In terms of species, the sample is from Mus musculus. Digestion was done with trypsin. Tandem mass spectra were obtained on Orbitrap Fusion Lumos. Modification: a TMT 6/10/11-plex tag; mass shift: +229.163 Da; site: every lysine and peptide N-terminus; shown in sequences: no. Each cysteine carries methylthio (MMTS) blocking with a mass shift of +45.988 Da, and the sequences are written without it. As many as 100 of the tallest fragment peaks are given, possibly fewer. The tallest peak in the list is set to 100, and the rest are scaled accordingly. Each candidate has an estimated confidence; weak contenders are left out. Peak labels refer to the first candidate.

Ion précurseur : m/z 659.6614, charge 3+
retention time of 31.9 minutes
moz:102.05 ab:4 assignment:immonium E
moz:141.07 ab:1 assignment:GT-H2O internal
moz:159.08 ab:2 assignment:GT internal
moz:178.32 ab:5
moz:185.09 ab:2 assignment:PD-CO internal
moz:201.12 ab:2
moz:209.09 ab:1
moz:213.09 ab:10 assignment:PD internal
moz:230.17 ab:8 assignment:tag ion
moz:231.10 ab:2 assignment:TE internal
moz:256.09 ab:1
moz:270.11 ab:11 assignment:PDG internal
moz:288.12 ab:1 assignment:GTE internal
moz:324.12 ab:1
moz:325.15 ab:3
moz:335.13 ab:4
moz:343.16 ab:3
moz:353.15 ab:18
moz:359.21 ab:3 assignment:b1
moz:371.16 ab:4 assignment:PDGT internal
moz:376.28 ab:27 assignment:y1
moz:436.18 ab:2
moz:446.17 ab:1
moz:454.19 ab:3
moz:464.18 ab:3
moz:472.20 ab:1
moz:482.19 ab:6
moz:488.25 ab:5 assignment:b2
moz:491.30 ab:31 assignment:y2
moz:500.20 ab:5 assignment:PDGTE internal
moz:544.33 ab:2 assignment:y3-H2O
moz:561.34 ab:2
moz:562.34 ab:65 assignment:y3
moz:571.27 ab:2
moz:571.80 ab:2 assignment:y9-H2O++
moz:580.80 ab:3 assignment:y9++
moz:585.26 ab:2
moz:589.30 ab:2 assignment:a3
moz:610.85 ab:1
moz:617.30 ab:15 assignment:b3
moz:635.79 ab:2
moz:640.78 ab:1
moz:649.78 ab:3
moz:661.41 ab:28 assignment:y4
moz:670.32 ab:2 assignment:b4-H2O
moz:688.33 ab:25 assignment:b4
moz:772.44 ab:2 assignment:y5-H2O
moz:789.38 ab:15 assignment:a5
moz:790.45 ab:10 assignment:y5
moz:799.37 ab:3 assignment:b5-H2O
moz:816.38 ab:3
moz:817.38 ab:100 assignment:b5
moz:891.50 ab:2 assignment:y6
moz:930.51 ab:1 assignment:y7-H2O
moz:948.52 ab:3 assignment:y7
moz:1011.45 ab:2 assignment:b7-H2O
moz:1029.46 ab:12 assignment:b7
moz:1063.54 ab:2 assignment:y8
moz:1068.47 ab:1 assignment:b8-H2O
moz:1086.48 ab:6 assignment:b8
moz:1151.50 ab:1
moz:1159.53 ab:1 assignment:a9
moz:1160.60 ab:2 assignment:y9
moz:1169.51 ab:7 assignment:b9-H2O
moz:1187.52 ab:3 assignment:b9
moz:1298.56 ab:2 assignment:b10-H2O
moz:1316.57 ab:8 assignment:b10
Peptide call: EEQ(deam)AEPDGTEVADK 99%
Share of listed intensity explained: 86%
Backbone bonds with an ion: 13 of 13
Measured neutral mass: 1975.962 Da